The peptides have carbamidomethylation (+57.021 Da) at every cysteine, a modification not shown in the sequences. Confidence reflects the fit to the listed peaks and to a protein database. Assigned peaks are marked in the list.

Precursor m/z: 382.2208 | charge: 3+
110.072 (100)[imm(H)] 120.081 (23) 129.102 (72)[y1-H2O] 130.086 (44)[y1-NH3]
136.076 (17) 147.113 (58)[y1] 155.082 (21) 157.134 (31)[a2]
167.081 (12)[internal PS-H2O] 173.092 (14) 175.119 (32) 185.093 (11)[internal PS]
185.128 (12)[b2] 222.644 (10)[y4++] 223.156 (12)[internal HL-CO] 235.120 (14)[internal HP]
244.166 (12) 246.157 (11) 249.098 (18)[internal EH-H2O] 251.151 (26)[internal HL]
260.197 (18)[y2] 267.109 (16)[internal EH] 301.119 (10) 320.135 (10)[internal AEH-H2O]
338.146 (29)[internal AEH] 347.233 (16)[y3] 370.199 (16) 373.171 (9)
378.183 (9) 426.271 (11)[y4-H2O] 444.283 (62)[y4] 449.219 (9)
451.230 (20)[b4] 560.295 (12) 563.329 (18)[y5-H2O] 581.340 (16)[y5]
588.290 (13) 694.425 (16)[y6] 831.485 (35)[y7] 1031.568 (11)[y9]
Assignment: LAEHLHPSLK (secure)
Error: +0.5 ppm
Matched intensity: 77%
Bonds covered: 9 of 9
Neutral mass: 1143.641 Da

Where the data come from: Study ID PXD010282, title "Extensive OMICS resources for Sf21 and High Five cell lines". Species in the dataset: Spodoptera frugiperda and Trichoplusia ni. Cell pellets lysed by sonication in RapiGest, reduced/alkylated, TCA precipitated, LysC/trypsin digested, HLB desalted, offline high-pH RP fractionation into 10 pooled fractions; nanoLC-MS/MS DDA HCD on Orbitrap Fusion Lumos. The digesting enzyme was trypsin. Peaks come from MaxQuant's processed lists, in which most multiply charged fragments are given as 1+.